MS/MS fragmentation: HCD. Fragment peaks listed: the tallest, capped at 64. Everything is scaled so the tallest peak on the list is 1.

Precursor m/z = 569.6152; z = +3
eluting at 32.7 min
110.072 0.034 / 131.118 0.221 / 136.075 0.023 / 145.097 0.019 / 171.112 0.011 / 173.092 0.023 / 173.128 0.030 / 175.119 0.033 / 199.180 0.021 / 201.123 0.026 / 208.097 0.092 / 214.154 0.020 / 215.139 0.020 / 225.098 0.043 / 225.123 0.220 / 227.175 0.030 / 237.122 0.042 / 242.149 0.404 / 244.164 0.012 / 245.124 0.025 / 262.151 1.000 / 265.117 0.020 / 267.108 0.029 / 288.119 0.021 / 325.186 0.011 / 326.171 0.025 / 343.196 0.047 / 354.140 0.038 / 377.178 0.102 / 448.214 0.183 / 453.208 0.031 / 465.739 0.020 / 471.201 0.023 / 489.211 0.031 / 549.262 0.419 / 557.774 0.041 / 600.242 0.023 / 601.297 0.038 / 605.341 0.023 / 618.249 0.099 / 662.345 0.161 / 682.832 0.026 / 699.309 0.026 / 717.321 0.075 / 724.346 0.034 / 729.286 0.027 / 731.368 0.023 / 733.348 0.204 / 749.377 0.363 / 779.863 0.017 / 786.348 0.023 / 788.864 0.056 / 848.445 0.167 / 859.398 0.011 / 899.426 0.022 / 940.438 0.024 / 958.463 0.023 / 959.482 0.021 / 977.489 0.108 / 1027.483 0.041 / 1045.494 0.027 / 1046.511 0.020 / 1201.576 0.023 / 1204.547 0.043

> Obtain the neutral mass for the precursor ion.
Applying (m/z − 1.00728) × 3 yields 1705.824 Da.

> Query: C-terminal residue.
R, arginine.

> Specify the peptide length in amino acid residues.
Peptide length = 15 residues.

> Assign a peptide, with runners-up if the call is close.
* LQTYSHEVSLTADSR 0.99

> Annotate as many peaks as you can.
m/z 110.072: imm(H)
m/z 136.075: imm(Y)
m/z 145.097: internal TA-CO
m/z 173.092: internal TA
m/z 173.128: internal SL-CO
m/z 175.119: y1+
m/z 201.123: internal SL
m/z 214.154: a2+
m/z 215.139: internal LT
m/z 225.098: internal SH
m/z 225.123: b2-NH3+
m/z 237.122: internal TY-CO
m/z 242.149: b2+
m/z 245.124: y2-NH3+
m/z 262.151: y2+
m/z 265.117: internal TY
m/z 267.108: internal HE
m/z 288.119: internal TAD
m/z 325.186: b3-H2O+
m/z 326.171: b3-NH3+
m/z 343.196: b3+
m/z 354.140: internal SHE
m/z 377.178: y3+
m/z 448.214: y4+
m/z 453.208: internal SHEV
m/z 489.211: internal TYSH
m/z 549.262: y5+
m/z 557.774: y10++
m/z 601.297: y11++
m/z 662.345: y6+
m/z 724.346: y13-H2O++
m/z 731.368: y7-H2O+
m/z 733.348: y13++
m/z 749.377: y7+
m/z 788.864: y14-NH3++
m/z 848.445: y8+
m/z 859.398: b7+
m/z 958.463: b8+
m/z 959.482: y9-H2O+
m/z 977.489: y9+
m/z 1027.483: b9-H2O+
m/z 1045.494: b9+
m/z 1201.576: y11+